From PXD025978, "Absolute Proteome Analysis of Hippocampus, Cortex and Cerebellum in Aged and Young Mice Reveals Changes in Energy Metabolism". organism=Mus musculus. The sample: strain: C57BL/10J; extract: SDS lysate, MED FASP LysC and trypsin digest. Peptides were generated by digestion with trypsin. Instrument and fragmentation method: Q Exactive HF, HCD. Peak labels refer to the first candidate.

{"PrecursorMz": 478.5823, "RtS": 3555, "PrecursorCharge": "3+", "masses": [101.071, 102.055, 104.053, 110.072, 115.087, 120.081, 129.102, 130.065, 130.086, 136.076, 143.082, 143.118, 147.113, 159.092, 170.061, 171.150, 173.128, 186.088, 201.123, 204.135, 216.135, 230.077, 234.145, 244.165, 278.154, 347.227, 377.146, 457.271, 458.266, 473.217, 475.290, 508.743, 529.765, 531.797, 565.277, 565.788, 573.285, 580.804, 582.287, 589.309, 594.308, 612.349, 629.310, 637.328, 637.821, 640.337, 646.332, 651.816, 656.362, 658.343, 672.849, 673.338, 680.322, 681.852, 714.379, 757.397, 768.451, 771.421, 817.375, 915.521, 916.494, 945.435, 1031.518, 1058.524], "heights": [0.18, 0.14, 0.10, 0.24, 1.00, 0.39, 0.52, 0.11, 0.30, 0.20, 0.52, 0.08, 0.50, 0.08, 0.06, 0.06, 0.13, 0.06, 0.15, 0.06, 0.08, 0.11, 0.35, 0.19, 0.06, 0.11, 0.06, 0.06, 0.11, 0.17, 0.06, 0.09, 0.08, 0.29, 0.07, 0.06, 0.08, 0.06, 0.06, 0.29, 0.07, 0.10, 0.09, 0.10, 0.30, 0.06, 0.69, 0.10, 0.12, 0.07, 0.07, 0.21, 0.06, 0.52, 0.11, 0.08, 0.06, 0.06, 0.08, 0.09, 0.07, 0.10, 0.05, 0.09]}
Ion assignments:
147.113 → y1+
234.145 → y2+
347.227 → y3+
475.290 → y4+
612.349 → y5+
768.451 → y6+
915.521 → y7+
458.266 → y7++
531.797 → y8++
589.309 → y9++
646.332 → y10++
681.852 → y11++
143.082 → b2+
129.102 → y1-H2O+
130.086 → y1-NH3+
216.135 → y2-H2O+
457.271 → y4-H2O+
580.804 → y9-NH3++
637.328 → y10-H2O++
637.821 → y10-NH3++
672.849 → y11-H2O++
673.338 → y11-NH3++
115.087 → a2+
173.128 → int(LS-CO)
186.088 → int(AN)
201.123 → int(LS)
230.077 → int(ND)
377.146 → int(NDF)
101.071 → imm Q
110.072 → imm H
120.081 → imm F
Best match: AANDFFRHQLSK
Confidence: 99%
Molecular formula: C64H96N20O18; Error: +2.7 ppm; Matched intensity: 72%; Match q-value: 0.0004; Protein match: Mitochondrial glutamate carrier 1 (Slc25a22, Q9D6M3); Peptide ends: one end was not made by the enzyme